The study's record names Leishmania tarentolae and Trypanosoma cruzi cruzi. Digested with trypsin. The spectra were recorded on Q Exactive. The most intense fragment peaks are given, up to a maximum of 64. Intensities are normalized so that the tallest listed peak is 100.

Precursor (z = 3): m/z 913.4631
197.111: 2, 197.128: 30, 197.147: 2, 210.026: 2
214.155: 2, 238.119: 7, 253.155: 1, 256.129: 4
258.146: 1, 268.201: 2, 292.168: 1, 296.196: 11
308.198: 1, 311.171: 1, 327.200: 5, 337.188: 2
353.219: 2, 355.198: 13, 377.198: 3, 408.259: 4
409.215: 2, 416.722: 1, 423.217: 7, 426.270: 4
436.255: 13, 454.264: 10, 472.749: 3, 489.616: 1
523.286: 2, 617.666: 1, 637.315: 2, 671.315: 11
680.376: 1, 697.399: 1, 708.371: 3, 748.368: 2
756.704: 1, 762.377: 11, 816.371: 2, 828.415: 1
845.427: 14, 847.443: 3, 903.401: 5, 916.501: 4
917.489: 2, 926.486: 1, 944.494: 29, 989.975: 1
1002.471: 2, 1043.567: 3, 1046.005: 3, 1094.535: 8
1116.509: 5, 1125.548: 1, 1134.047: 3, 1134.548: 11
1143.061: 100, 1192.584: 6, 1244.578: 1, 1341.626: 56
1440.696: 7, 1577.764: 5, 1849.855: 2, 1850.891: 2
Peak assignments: 377.198 (y3 +MAR), 816.371 (y6 +FYE), 903.401 (y7 +S), 1002.471 (y8 +V), 1116.509 (y9 +N), 1244.578 (y10 +Q), 1341.626 (y11 +P), 671.315 (y11++), 1440.696 (y12 +V), 1577.764 (y13 +H), 1849.855 (y16 +SNA), 1046.005 (y18++ +LQ), 1094.535 (y19++ +P), 1143.061 (y20++ +P), 1192.584 (y21++ +V), 256.129 (b3 +GTP), 355.198 (b4 +V), 454.264 (b5 +V), 1134.047 (y20-H2O++), 1134.548 (y20-NH3++), 238.119 (b3-H2O), 337.188 (b4-H2O), 436.255 (b5-H2O), 327.200 (a4), 426.270 (a5), 197.128 (internal-PV), 296.196 (internal-PVV), 308.198 (internal-PPL), 523.286 (internal-PPLQS)
Sequence: GTPVVPPLQSNAHVPQNVSFYEMAR, secure
PTMs: none
Chemical formula: C122H188N34O36S
Monoisotopic mass: 2737.3646 Da
Explained intensity: 73%
Bond coverage: 15 of 24
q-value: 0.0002
Observed mass: 2737.367 Da
Order taken from the database: G1-P3, L8-Q9, S10-A12, F20-E22, M23-R25